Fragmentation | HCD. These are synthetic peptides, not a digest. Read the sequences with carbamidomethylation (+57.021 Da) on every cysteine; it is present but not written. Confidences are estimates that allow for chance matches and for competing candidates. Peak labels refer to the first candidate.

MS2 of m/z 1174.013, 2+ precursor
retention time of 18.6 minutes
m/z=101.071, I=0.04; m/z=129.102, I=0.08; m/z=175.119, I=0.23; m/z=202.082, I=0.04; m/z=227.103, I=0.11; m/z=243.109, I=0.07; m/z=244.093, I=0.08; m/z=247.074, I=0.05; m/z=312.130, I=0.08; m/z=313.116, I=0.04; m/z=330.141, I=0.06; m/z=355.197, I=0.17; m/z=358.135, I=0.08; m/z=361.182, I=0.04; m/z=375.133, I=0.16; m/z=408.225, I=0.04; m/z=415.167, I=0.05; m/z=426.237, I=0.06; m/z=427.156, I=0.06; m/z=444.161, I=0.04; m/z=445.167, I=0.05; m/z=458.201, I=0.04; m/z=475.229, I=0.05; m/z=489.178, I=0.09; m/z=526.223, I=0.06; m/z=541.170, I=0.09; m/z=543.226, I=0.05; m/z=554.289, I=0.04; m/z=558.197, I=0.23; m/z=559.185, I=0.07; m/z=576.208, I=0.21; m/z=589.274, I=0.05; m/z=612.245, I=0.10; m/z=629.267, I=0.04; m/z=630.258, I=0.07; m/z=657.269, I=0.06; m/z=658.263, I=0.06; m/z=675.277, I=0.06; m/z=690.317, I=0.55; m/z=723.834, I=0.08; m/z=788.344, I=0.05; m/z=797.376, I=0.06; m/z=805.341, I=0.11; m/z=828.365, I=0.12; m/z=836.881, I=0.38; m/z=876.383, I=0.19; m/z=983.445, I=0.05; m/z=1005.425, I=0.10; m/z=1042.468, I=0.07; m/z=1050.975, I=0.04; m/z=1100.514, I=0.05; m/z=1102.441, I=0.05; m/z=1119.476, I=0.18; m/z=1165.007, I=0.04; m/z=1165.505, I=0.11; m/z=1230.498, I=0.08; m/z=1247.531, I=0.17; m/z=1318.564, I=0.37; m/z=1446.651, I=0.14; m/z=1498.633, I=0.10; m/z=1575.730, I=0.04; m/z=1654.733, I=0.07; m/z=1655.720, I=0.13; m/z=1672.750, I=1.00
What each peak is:
101.071	Q immonium
175.119	y1
202.082	int. NS
227.103	int. PE
243.109	int. QN
244.093	int. DQ
247.074	b2
312.130	int. QNS-H2O
330.141	int. QNS
355.197	int. PEK
358.135	int. DQN
361.182	y3
375.133	b3
426.237	int. PEKA
445.167	int. DQNS
458.201	y4-NH3
475.229	y4
489.178	b4
558.197	b5-H2O
559.185	b5-NH3
576.208	b5
589.274	y5
657.269	b6-H2O
658.263	b6-NH3
675.277	b6
690.317	y6
723.834	y13^2+
788.344	y14^2+
805.341	y7
828.365	y15-NH3^2+
836.881	y15^2+
876.383	y8
1005.425	y9
1042.468	y19-NH3^2+
1050.975	y19^2+
1100.514	b10
1102.441	y10-NH3
1119.476	y10
1165.007	prec-H2O^2+
1165.505	prec-NH3^2+
1230.498	y11-NH3
1247.531	y11
1318.564	y12
1446.651	y13
1575.730	y14
1654.733	y15-H2O
1655.720	y15-NH3
1672.750	y15
Peptide: MDQNSVPEKAQNEADTNNADR
Estimated probability: 0.99
Also possible: none close
Mods: none
Chemical formula: C91H147N31O40S
Matched intensity: 87%
Cleavages seen: 18 of 20
Precursor neutral mass: 2346.011 Da
Stretches of unproven order: M1-D2, A19-D20